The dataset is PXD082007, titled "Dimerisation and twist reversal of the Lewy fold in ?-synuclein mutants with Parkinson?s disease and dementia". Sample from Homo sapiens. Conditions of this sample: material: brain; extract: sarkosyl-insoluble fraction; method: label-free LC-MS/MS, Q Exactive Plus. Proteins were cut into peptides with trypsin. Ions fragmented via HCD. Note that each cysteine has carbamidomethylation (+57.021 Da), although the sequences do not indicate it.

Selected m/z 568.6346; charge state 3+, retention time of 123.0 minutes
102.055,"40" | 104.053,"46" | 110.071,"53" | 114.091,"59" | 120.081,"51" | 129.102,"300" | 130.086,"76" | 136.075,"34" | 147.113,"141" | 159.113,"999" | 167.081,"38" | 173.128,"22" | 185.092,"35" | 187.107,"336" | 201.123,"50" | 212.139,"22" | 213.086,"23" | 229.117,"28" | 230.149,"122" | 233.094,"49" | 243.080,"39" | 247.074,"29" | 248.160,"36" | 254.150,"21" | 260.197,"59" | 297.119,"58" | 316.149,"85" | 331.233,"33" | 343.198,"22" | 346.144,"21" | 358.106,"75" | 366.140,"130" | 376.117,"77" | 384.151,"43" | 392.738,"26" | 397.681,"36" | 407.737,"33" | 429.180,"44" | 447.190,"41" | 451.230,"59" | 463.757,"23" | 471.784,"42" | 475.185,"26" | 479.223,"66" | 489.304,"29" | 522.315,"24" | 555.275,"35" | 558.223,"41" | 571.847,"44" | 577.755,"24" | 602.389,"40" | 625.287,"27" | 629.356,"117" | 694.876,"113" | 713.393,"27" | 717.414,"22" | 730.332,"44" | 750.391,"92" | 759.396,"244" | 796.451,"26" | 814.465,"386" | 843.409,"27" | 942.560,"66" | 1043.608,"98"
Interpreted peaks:
y1+ 147.113
y2+ 260.197
y3+ 331.233
y5+ 489.304
y6+ 602.389
y7+ 717.414
y8+ 814.465
y8++ 407.737
y9+ 942.560
y9++ 471.784
y10+ 1043.608
y11++ 571.847
y12++ 629.356
y13++ 694.876
y14++ 759.396
b2+ 187.107
b3+ 316.149
b4+ 447.190
y1-H2O+ 129.102
y1-NH3+ 130.086
y8-H2O+ 796.451
y14-H2O++ 750.391
b4-H2O+ 429.180
a2+ 159.113
VT-CO internal 173.128
PD-CO internal 185.092
VT internal 201.123
TK-H2O internal 212.139
PD internal 213.086
VE internal 229.117
TK internal 230.149
MD internal 247.074
LSAA internal 343.198
MDV internal 346.144
EMD-H2O internal 358.106
EMD internal 376.117
VEMD internal 475.185
PDLSAA internal 555.275
immonium E 102.055
immonium M 104.053
Rank 1: SVEMDVTKPDLSAALK
Confidence in the match: confident, 99%
Calculated monoisotopic mass: 1702.8811 Da | Explained intensity: 80% | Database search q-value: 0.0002 | Residues whose order the peaks leave open: S1-V2, S12-A13